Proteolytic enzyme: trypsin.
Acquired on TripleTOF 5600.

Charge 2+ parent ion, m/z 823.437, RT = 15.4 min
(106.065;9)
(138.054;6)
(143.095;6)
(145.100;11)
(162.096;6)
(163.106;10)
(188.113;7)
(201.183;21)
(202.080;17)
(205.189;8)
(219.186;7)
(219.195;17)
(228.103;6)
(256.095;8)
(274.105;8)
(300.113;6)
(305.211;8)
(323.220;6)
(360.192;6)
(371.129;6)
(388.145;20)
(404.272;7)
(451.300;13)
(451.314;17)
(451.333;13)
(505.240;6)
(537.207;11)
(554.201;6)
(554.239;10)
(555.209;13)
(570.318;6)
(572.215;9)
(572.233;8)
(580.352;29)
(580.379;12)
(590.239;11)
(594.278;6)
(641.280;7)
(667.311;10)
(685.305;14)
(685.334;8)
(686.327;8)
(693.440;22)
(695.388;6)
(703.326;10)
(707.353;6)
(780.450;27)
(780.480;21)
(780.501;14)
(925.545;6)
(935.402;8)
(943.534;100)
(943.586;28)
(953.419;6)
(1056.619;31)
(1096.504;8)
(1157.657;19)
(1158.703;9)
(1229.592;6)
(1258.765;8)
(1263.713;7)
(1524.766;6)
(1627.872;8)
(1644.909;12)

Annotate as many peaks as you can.
y1 +K[+304.2054] = 451.314, y2 +E = 580.352, y3 +I = 693.440, y4 +S = 780.480, y5 +Y = 943.534, y6 +I = 1056.619, y7 +T = 1157.657, b2 +NS = 202.080, b4 +AD = 388.145, b6 +TT = 590.239, b7 +I = 703.326, b9 +YS = 953.419, b3-NH3 = 256.095, b6-H2O = 572.233, b7-H2O = 685.305, b9-H2O = 935.402, whole tag = 305.211

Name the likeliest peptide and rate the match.
NSADTTIYSIEK[+304.2054]
Confidence: almost certain
Close rivals: -

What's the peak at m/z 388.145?
The ion b4 accounts for m/z 388.145: the first 4 residues (NSAD), charge 1+.

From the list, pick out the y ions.
y1, y2, y3, y4, y5, y6 and y7.

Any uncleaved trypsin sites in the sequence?
No missed sites.

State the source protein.
Heat shock 70 kDa protein, mitochondrial (Ahy_A10g050887, A0A445BAR6), residues 577 to 588 (not unique: other genes encoding it, 3).